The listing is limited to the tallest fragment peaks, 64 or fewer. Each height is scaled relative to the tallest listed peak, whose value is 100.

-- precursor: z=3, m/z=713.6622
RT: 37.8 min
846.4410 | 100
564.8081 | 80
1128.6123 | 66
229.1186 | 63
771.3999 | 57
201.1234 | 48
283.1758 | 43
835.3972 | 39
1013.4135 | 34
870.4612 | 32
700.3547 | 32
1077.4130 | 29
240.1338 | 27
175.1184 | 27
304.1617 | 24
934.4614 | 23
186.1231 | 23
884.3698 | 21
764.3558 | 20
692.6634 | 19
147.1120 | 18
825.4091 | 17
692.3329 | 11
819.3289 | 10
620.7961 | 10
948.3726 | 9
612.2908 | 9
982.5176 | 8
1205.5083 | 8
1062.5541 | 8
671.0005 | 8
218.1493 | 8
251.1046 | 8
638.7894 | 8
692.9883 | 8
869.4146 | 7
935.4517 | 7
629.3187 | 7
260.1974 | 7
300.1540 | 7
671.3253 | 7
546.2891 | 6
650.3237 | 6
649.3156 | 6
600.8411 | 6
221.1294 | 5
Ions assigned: 175.1184 [y1], 304.1617 [y2], 546.2891 [y4], 764.3558 [y6], 771.3999 [y7-CH4SO], 819.3289 [b6], 835.3972 [y7], 870.4612 [y8-CH4SO], 884.3698 [b7-CH4SO], 934.4614 [y8], 948.3726 [b7], 1013.4135 [b8-CH4SO], 1062.5541 [y9], 1077.4130 [b8], 1205.5083 [b9]
Best match: ERM[Oxidation]EEQEEKVAAM[Oxidation]LEER
Estimated probability: 99%
Modified residues: oxidation on M3 and oxidation on M13
Elemental formula: C85H143N25O35S2
Theoretical neutral mass: 2137.9620 Da
Precursor error: +1.3 ppm
Share of listed intensity explained: 34%
Cleavages seen: 9 of 16
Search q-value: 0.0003
From protein: Myosin motor domain-containing protein (DPMN_026642, A0A9D4RDQ0)
Position in protein: 822-838
Protein's organism: Dreissena polymorpha
Observed mass: 2137.965 Da
Residues the ladder does not order: E1-Q6, A12-M13, L14-E15

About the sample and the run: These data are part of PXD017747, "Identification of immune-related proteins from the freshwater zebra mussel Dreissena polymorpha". Sample source (organism): Dreissena polymorpha. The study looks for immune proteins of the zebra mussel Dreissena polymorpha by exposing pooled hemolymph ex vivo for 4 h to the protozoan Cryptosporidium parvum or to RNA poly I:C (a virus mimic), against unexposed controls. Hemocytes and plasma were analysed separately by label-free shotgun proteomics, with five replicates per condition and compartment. The peptides result from digestion with trypsin. Source instrument: Q Exactive HF.